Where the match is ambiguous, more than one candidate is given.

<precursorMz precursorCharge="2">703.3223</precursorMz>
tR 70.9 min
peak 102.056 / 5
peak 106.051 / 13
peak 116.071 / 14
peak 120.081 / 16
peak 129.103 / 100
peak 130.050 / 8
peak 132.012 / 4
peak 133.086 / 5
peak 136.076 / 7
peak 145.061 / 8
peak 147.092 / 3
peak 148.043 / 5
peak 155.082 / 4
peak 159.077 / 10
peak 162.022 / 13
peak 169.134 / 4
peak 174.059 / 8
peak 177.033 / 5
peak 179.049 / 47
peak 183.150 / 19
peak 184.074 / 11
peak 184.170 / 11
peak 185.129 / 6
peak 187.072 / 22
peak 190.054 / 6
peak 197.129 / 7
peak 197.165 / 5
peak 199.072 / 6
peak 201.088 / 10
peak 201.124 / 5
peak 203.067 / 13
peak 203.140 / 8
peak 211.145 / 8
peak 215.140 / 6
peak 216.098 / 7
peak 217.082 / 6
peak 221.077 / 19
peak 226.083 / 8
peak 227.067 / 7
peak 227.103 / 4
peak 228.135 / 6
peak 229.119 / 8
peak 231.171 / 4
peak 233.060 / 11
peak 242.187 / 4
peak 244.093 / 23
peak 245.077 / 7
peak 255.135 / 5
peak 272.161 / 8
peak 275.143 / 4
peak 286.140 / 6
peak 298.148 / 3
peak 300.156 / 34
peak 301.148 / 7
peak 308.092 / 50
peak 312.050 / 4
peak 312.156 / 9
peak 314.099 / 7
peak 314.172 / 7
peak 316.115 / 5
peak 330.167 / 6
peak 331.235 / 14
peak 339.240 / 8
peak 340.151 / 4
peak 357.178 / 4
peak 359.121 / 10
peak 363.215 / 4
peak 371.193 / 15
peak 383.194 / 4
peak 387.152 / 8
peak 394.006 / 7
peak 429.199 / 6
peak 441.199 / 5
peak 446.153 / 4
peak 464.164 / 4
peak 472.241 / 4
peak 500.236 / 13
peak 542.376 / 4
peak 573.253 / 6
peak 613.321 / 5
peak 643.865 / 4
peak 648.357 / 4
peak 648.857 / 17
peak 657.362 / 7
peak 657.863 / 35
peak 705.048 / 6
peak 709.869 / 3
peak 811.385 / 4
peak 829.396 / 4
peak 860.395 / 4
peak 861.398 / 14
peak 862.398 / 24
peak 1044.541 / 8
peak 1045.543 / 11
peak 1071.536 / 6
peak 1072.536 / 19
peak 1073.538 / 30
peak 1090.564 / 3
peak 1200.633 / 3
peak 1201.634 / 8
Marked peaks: 106.051 y1 +S | 221.077 y2 +D | 464.164 y4 +NE | 187.072 b2 +DA | 300.156 b3 +I | 371.193 b4 +A | 500.236 b5 +E | 613.321 b6 +L | 829.396 b8 +DT | 203.067 y2-H2O | 446.153 y4-H2O | 811.385 b8-H2O | 159.077 a2 | 272.161 a3 | 472.241 a5 | 102.056 imm(E)
Best hit: DAIAELDTLNEDS
Certainty: firm, 99%
Could also be: n/a
Modifications: none
Elemental formula: C57H92N14O27
Calculated mass: 1404.6256 Da
Precursor error: +3.1 ppm
Bond coverage: 9 of 12
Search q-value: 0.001
Precursor neutral mass: 1404.630 Da
Stretches of unproven order: D1-A2, D7-T8, N10-E11

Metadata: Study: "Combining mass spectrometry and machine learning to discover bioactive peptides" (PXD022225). Species sampled: Mus musculus. The peptides were not produced by a protease digestion step. Note that fragmentation was by HCD.